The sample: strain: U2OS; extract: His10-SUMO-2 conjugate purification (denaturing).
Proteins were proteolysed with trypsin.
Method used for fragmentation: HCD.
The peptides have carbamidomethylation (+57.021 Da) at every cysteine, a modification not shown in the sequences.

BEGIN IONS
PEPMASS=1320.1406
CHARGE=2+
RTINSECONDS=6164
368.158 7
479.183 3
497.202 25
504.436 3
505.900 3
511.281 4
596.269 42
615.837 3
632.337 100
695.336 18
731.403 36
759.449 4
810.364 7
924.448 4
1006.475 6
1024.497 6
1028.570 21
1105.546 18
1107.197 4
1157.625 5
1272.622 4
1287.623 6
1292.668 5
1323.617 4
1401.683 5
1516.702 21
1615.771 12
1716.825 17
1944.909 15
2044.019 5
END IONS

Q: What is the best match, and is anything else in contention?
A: (-17.03)-QNAAEVVDLTVDEDEPTVVPTTSAR
Probability correct: 0.99

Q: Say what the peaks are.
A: b4 at 368.158, b5-18 at 479.183, b5 at 497.202, b6 at 596.269, y6 at 632.337, b7 at 695.336, y7 at 731.403, b8 at 810.364, b10-18 at 1006.475, b10 at 1024.497, y10 at 1028.570, b11-18 at 1105.546, y11 at 1157.625, y12 at 1272.622, y13 at 1401.683, y14 at 1516.702, y15 at 1615.771, y16 at 1716.825, y18 at 1944.909, y19 at 2044.019

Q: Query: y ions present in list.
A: y6, y7, y10, y11, y12, y13, y14, y15, y16, y18 and y19.